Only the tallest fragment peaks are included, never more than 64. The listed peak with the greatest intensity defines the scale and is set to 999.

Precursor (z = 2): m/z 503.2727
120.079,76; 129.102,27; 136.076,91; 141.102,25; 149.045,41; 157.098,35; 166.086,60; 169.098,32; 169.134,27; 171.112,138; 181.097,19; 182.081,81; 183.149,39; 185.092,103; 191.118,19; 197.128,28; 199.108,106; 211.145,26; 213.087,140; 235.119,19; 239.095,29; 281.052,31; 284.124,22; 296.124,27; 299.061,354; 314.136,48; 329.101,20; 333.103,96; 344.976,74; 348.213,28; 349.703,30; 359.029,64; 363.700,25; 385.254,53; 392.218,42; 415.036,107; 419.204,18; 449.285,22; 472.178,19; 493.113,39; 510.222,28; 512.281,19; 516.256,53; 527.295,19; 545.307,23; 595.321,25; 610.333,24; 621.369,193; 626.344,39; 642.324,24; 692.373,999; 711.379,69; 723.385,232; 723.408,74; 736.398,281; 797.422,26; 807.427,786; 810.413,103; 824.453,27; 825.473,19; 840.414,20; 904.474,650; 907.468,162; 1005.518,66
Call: TPADGRIIY
Match confidence: confident, 99%
Next best: -
Molecular formula: C45H72N12O14 | Precursor error: +1.7 ppm | Protein match: Uncharacterized protein KIAA1143 (KIAA1143, Q96AT1) | Location: 89-97
Fragment matches: 136.076 -> Imm-Y; 171.112 -> a2+; 181.097 -> b2-H2O+; 182.081 -> y1+; 199.108 -> b2+; 284.124 -> int PAD; 610.333 -> int PADGRI; 621.369 -> y5+; 711.379 -> b7+; 736.398 -> y6+; 807.427 -> y7+; 824.453 -> b8+; 904.474 -> y8+
Probable co-eluting peptide: TPDPSRSVF (2+), giving 166.086 -> y1+; 314.136 -> b3+; 595.321 -> y5+; 692.373 -> y6+; 840.414 -> b8+

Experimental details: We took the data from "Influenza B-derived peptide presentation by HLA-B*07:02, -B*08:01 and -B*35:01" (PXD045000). The sample derives from Homo sapiens. Experimental condition: strain: C1R.B*35:01; material: B-lymphoblastoid cells; genotype: transfected with HLA-B*35:01; treatment: uninfected; extract: HLA class I peptides immunopurified with W6/32 antibody; fraction: pool 4. Protease treatment was omitted before the peptides were measured. The instrument was Q Exactive.